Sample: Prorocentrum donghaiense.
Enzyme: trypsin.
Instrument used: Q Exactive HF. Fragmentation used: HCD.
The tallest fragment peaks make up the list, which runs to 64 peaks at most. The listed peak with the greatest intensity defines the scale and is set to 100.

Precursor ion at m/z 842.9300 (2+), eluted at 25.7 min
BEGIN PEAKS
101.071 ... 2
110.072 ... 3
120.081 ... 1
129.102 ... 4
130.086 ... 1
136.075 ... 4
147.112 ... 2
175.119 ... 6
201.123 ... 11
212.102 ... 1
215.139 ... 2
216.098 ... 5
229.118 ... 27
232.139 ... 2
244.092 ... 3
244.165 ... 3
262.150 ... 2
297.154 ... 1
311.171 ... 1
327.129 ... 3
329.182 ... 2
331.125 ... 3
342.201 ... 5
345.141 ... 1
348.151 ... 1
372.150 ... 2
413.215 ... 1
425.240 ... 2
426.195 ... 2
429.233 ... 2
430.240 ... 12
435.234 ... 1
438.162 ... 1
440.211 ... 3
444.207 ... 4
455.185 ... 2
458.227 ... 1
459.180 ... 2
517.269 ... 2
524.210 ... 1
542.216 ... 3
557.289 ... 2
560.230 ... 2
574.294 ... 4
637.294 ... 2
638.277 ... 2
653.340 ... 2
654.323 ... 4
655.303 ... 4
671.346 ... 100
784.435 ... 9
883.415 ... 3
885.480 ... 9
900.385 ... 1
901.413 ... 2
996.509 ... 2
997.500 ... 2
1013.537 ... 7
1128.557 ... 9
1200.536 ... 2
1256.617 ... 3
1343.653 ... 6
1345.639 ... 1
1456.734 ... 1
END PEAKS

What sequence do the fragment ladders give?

Charge 2+ and m/z 842.9300 put the neutral mass of the precursor at 1683.845 Da.

We read the y series from the C-terminus, starting from water plus a proton (19.018):
y1 175.119: +156.101 = R
y2 262.150: +87.031 = S
y4 430.240: +168.090 = possibly A + P
y5 517.269: +87.029 = S
y6 574.294: +57.025 = G
y7 671.346: +97.052 = P
y8 784.435: +113.089 = L/I
y9 885.480: +101.045 = T
y10 1013.537: +128.057 = Q
y11 1128.557: +115.020 = D
y12 1256.617: +128.060 = Q
y13 1343.653: +87.036 = S
y14 1456.734: +113.081 = L/I
Subtracting the last y ion from MH+: 228.12 = possibly D + L/I, or E + V

b fragments, read from the N-terminus, starting with one proton (1.007):
b2 229.118: +228.111 = possibly D + L/I, or E + V, or M + P
b3 342.201: +113.083 = L/I
b4 429.233: +87.032 = S
b5 557.289: +128.056 = Q
b? 901.413: +344.124 = a gap, not read here

Together the steps give [228.111 Da]LSQDQTLPGS[168.090 Da]SR, with each open stretch written as its mass. L stands for leucine or isoleucine, which have the same mass.

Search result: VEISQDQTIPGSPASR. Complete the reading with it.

228.111 Da is VE, whose residues add up to 228.111.
168.090 Da is PA, whose residues add up to 168.090.
The whole peptide comes to 1683.843 Da, against 1683.845 measured.

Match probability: 0.99
Peak annotations:
imm(Q)	101.071
y1+	175.119
a2+	201.123
internal-TI	215.139
internal-SQ	216.098
b2+	229.118
internal-QD	244.092
y2+	262.150
internal-ISQ-H2O	311.171
internal-DQT-H2O	327.129
internal-ISQ	329.182
internal-SQD	331.125
b3+	342.201
internal-DQT	345.141
internal-QDQ	372.150
y4-NH3+	413.215
b4+	429.233
y4+	430.240
internal-ISQD	444.207
internal-EISQ	458.227
internal-SQDQ	459.180
y5+	517.269
b5+	557.289
y6+	574.294
y7-H2O+	653.340
y7-NH3+	654.323
y7+	671.346
y8+	784.435
b8-H2O+	883.415
y9+	885.480
b8+	901.413
b9-H2O+	996.509
y10+	1013.537
y11+	1128.557
y12+	1256.617
y13+	1343.653
y14+	1456.734